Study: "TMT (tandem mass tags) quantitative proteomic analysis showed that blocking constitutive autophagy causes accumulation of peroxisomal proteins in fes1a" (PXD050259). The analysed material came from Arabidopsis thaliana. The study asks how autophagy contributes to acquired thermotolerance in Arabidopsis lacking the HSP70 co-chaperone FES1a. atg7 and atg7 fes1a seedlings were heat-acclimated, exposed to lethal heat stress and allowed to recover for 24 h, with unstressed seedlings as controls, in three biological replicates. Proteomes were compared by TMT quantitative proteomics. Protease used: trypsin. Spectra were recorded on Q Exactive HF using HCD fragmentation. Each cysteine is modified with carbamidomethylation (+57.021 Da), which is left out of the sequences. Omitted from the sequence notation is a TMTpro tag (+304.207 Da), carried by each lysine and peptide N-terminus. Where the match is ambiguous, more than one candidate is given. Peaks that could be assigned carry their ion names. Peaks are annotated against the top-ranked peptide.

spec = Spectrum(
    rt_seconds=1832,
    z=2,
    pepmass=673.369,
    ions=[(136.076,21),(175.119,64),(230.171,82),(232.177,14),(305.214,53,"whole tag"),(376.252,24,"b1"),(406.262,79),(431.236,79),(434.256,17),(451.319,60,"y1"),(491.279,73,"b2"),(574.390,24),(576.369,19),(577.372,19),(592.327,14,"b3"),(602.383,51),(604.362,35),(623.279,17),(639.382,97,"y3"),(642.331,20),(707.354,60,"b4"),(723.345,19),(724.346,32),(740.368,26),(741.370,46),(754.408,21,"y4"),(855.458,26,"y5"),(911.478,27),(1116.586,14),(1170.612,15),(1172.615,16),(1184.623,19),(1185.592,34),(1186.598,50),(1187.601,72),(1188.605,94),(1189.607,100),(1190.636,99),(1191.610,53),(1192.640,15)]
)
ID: ADTN[Deamidated]GMK
Confidence: 99%
Modifications: deamidation on N4; Molecular formula: C44[13C]14H98N10[15N]4O19S; Calculated monoisotopic mass: 1344.7204 Da; Bonds covered: 5 of 6; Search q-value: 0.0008; Measured neutral mass: 1344.723 Da; Order not fixed by the main ion series: G5-M6